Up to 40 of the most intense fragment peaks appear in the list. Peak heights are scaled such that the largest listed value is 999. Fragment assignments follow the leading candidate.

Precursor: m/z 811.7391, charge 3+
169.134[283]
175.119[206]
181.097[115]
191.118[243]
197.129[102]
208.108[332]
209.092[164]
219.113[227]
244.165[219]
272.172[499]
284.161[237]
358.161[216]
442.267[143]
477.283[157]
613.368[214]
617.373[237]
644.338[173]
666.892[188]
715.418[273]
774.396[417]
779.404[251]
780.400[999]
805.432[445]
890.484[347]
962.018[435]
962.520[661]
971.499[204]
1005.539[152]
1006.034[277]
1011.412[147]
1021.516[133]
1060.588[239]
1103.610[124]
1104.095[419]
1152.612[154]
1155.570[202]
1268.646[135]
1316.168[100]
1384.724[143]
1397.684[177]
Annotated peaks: [(175.119, "y1"), (617.373, "y6"), (890.484, "y8"), (1060.588, "y10"), (219.113, "b2"), (191.118, "a2")]
Best hit: AFKEEGQEPEEVGISWGAVSKR
Confidence: toss-up, 60%

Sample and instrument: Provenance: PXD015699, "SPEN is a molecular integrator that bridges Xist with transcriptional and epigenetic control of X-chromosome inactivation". The analysed material came from Mus musculus. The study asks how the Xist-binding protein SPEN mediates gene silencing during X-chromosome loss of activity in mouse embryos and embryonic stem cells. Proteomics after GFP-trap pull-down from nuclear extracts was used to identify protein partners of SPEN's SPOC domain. Conditions of this sample: material: nuclear extract; extract: GFP-trap immunoprecipitate. The protein sample was treated with trypsin for digestion. Fragmentation was carried out by HCD, with Q Exactive HF-X as the instrument.